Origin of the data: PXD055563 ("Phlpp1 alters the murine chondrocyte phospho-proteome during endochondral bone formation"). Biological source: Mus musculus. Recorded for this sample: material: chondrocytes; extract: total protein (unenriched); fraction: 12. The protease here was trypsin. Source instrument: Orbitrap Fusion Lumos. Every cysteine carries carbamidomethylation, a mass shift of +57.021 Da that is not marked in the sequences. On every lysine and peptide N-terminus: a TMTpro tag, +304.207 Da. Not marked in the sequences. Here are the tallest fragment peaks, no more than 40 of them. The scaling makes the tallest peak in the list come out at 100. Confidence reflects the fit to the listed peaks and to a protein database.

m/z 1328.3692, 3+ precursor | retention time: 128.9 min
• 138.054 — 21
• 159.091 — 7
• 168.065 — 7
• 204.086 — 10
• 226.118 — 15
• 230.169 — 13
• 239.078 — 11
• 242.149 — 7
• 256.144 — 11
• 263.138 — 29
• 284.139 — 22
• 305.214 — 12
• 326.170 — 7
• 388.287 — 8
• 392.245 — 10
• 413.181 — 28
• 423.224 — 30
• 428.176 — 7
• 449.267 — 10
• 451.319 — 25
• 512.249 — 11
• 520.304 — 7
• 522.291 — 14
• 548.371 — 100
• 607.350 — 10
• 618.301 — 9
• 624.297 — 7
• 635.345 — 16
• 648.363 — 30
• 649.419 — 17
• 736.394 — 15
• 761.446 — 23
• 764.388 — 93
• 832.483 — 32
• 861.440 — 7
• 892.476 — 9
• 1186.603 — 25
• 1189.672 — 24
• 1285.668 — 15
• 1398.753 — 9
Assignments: imm W 159.091, internal LQ 242.149, internal PW-CO 256.144, internal PW 284.139, tag ion 305.214, internal PLD 326.170, b1 392.245, internal WEP 413.181, internal PPLD 423.224, internal PSDQ 428.176, b2 449.267, y1 451.319, internal PWEV 512.249, internal PPLDV 522.291, y2 548.371, a3 607.350, b3 635.345, y3 649.419, a4 736.394, b4 764.388, b5 861.440, b8 1186.603, y8 1189.672, b9 1285.668, b10 1398.753
Call: SGWEPPLDVLQEAPWEVEGLASVPSDQLTPK - 0.90
Elemental formula: C169[13C]14H282N38[15N]4O56 | Monoisotopic mass: 3982.0861 Da | Precursor mass error: -0.1 ppm | Cleavages seen: 12 of 30 | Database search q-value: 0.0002